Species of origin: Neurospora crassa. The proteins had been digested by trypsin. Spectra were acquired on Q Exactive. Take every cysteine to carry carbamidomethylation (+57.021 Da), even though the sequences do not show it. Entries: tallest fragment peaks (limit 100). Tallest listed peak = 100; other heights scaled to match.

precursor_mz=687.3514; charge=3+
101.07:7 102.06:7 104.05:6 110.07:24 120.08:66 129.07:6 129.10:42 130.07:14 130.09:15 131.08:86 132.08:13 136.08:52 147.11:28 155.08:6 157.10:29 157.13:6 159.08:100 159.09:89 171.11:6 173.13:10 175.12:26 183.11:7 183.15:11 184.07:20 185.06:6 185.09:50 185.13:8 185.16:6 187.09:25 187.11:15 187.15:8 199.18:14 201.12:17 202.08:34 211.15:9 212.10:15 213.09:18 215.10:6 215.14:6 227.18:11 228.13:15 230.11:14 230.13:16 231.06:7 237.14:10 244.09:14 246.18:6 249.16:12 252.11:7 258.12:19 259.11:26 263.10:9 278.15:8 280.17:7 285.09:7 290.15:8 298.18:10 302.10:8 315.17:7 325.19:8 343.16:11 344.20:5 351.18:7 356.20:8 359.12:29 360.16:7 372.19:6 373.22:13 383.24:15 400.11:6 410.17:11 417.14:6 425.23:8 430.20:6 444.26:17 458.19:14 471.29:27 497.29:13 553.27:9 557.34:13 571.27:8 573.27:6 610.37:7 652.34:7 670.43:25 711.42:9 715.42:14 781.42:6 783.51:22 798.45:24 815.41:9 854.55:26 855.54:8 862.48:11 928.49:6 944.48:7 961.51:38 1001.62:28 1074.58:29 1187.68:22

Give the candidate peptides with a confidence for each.
SAAWDDAGVLLYSTLNHVK [0.99]

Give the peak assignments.
  159.08 b2
  159.09 imm. W
  131.08 a2
  136.08 imm. Y
  129.10 y1-H2O
  961.51 y8
  359.12 DDAG internal
  1074.58 y9
  147.11 y1
  798.45 y7
  110.07 imm. H
  1187.68 y10
  228.13 AGV internal
  130.09 y1-NH3
  383.24 y3
  212.10 b3-H2O
  230.11 b3
  244.09 DAG internal
  497.29 y4
  343.16 DAGV internal
  711.42 y6
  302.10 DDA internal
  944.48 y8-NH3
  610.37 y5
  351.18 NHV internal
  417.14 WDD internal
  246.18 y2
  781.42 y7-NH3